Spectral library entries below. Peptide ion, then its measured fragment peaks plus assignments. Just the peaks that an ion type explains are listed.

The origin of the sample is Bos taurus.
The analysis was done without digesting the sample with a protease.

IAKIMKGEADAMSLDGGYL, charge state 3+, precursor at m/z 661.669
102.055 1 imm. E
132.102 22 y(1)
136.075 100 imm. Y
157.133 3 a(2)
173.055 2 internal DG
173.128 3 internal SL-28
185.128 4 b(2)
187.070 1 internal GE
193.097 5 internal GY-28
200.139 2 internal AK
201.123 3 internal SL
219.079 1 internal MS
221.091 2 internal GY
229.118 2 internal LD
230.077 3 internal DGG
258.108 2 internal GEA
278.113 2 internal GGY
286.138 1 internal LDG
295.164 17 y(2)
313.223 3 b(3)
316.149 4 internal SLD
373.134 1 internal GEAD
393.139 1 internal DGGY
426.306 7 b(4)
444.263 2 internal AKIM
447.189 2 internal MSLD
471.774 1 b(9)^2+
557.346 8 b(5)
685.441 1 b(6)
871.506 2 b(8)
917.444 1 b(18)-18^2+
942.544 3 b(9)
1057.570 6 b(10)
1100.609 2 a(11)
1128.608 17 b(11)
1259.646 29 b(12)
1318.683 2 a(13)
1328.670 36 b(13)-18
1346.674 47 b(13)
1431.767 7 a(14)
1441.746 9 b(14)-18
1459.755 9 b(14)
1556.774 7 b(15)-18
1557.777 7 b(15)-18 iso1
1574.777 27 b(15)
1631.809 16 b(16)
1660.838 7 a(17)
1670.820 13 b(17)-18
1688.820 56 b(17)
1823.890 13 a(18)
1851.888 9 b(18)
How sure: 99%

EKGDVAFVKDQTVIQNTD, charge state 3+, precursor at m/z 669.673
101.071 9 imm. Q
120.081 12 imm. F
134.045 9 y(1)
188.103 10 internal NT-28
198.087 4 internal NT-18
216.098 24 internal NT
217.082 15 y(2)-18
235.092 44 y(2)
240.134 34 b(2)-18
242.149 16 internal IQ
243.108 14 internal QN
244.092 5 internal DQ
258.144 5 b(2)
272.123 4 internal GDV
331.124 31 y(3)-18
332.108 25 y(3)-17
343.160 6 internal GDVA
344.155 4 internal QNT
349.134 14 y(3)
356.192 8 internal IQN
412.182 12 b(4)-18
430.192 9 b(4)
444.206 4 internal DQTV
457.240 5 internal IQNT
459.183 14 y(4)-18
460.163 11 y(4)-17
473.234 5 internal KDQT
477.193 12 y(4)
511.250 15 b(5)-18
529.260 12 b(5)
572.305 24 a(6)
573.252 8 y(5)-17
582.286 17 b(6)-18
590.275 6 y(5)
600.299 20 b(6)
719.371 6 a(7)
729.355 17 b(7)-18
747.366 25 b(7)
818.440 13 a(8)
828.423 19 b(8)-18
846.434 37 b(8)
974.533 4 b(9)
1071.543 10 b(10)-18
1089.557 8 b(10)
1217.616 12 b(11)
1300.652 34 b(12)-18
1318.656 42 b(12)
1389.735 42 a(13)
1399.716 49 b(13)-18
1417.730 100 b(13)
1502.818 27 a(14)
1512.803 23 b(14)-18
1530.816 62 b(14)
1640.861 18 b(15)-18
1658.871 46 b(15)
1732.843 5 y(16)-17
1754.899 11 b(16)-18
1772.914 35 b(16)
1855.952 30 b(17)-18
1873.958 23 b(17)
How sure: 99%

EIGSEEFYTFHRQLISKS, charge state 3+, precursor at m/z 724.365
215.138 13 a(2)
225.123 3 b(2)-18
243.133 2 b(2)
321.175 2 y(3)
369.175 2 b(4)-18
627.259 1 b(6)-18
831.506 1 y(7)
968.559 2 y(8)
1115.629 2 y(9)
1216.675 4 y(10)
1379.739 9 y(11)
1526.804 14 y(12)
1637.838 3 y(13)-18
1655.848 20 y(13)
1766.878 7 y(14)-18
1784.889 19 y(14)
1871.919 14 y(15)
1910.928 11 y(16)-18
1928.941 100 y(16)
2042.024 2 y(17)
2048.009 1 b(17)-18
How sure: 99%

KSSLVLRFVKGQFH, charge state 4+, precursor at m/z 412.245
110.071 9 imm. H
120.081 5 imm. F
147.076 9 internal SS-28
156.076 28 y(1)
173.128 8 internal SL-28
175.071 7 internal SS
186.087 2 internal GQ
199.107 2 b(2)-17
201.123 3 internal SL
236.102 1 y(4)-17^2+
285.134 2 y(2)-18
288.154 3 y(7)^3+
303.144 12 y(2)
387.222 1 internal SSLV
392.755 1 b(7)^2+
399.223 3 b(4)-17
414.175 3 y(3)-17
416.250 3 b(4)
461.250 2 internal KGQF
488.224 24 y(4)
498.293 3 b(5)-17
515.824 2 b(9)^2+
516.325 3 internal VLRF
599.291 2 y(5)-17
616.317 10 y(5)
767.474 7 b(7)-17
862.454 2 y(7)
914.542 6 b(8)-17
1002.643 6 a(9)
1018.555 6 y(8)
1030.636 3 b(9)
1114.611 8 y(9)-17
1131.638 49 y(9)
1213.685 8 y(10)-17
1230.707 100 y(10)
1412.803 5 y(12)-18
1430.823 50 y(12)
1499.842 11 y(13)-18
1517.853 69 y(13)
1645.946 30 parent
How sure: 99%